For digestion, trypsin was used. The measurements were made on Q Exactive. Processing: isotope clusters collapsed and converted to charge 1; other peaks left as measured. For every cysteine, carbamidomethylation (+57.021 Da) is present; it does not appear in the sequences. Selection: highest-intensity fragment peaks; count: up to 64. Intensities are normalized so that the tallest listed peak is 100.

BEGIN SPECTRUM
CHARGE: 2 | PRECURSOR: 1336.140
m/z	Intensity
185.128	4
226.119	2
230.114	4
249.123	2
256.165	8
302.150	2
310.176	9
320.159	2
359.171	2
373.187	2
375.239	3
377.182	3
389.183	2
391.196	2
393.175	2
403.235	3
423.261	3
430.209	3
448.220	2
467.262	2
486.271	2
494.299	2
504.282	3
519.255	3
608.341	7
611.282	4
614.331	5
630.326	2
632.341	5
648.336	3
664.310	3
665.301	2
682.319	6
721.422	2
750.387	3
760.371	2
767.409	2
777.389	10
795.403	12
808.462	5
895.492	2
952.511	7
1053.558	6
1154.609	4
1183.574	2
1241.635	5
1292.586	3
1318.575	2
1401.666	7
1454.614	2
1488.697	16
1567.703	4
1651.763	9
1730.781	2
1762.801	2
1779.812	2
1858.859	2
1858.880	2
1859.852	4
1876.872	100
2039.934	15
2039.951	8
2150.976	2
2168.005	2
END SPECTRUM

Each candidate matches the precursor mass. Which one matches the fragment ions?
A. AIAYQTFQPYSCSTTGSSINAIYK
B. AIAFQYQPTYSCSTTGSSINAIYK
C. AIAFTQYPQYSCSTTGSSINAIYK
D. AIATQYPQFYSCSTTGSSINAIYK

(C)

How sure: almost certain, 99%
What each peak is: [(1876.872, "y17+"), (1488.697, "y14+"), (2039.934, "y18+"), (795.403, "b7+"), (777.389, "b7-H2O+"), (1651.763, "y15+"), (310.176, "y2+"), (256.165, "b3+"), (952.511, "y9+"), (608.341, "y5+"), (1401.666, "y13+"), (1053.558, "y10+"), (1241.635, "y12+"), (614.331, "b6-H2O+"), (632.341, "b6+"), (808.462, "y7+"), (230.114, "internal TQ"), (1154.609, "y11+"), (185.128, "b2+"), (1859.852, "y17-NH3+"), (423.261, "y3+"), (377.182, "internal FTQ"), (403.235, "b4+"), (375.239, "a4+"), (504.282, "b5+"), (389.183, "internal QYP"), (320.159, "internal AFT"), (767.409, "a7+"), (302.150, "internal AFT-H2O"), (393.175, "internal TQY"), (494.299, "y4+"), (486.271, "b5-H2O+"), (448.220, "internal AFTQ"), (359.171, "internal FTQ-H2O"), (2150.976, "y19-NH3+"), (721.422, "y6+"), (226.119, "internal PQ"), (895.492, "y8+"), (1779.812, "y16+"), (1183.574, "b10+"), (1858.859, "y17-H2O+"), (1762.801, "y16-NH3+"), (2168.005, "y19+"), (249.123, "internal FT")]